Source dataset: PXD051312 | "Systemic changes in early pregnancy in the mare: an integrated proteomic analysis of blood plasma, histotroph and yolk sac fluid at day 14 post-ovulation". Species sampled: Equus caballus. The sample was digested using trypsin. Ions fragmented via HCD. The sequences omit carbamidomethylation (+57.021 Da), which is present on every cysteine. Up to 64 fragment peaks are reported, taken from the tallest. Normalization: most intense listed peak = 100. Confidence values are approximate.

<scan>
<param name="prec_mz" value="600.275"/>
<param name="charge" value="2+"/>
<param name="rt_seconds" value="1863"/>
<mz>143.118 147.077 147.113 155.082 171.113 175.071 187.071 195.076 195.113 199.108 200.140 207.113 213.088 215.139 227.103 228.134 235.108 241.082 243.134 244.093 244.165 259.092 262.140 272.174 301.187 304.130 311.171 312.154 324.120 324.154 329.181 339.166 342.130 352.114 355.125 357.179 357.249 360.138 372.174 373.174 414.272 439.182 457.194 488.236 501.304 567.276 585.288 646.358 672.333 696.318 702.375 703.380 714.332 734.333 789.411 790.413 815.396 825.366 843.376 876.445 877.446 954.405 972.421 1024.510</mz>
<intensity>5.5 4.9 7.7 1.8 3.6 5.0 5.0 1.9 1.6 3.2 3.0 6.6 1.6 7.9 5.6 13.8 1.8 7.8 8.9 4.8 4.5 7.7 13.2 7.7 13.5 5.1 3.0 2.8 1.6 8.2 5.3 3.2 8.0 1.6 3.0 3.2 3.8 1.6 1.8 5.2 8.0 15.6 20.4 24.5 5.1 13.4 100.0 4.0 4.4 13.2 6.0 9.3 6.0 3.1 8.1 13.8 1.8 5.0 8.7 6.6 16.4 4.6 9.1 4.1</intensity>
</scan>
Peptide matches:
1. GGLEEEPPEDK, probability 99%
Taxon: Equus caballus | Order taken from the database: G1-L3, P8-E9
Peak annotations: 147.113 y1+, 262.140 y2+, 488.236 y4+, 585.288 y5+, 714.332 y6+, 843.376 y7+, 972.421 y8+, 228.134 b3+, 357.179 b4+, 373.174 y3-H2O+, 567.276 y5-H2O+, 696.318 y6-H2O+, 825.366 y7-H2O+, 954.405 y8-H2O+, 339.166 b4-H2O+, 200.140 a3+, 329.181 a4+, 143.118 int. GL-CO, 171.113 int. GL, 195.113 int. PP, 199.108 int. EP-CO, 215.139 int. LE-CO, 227.103 int. EP, 241.082 int. EE-H2O, 243.134 int. LE, 259.092 int. EE, 324.120 int. PED-H2O, 324.154 int. EPP, 342.130 int. PED, 372.174 int. LEE, 439.182 int. PPED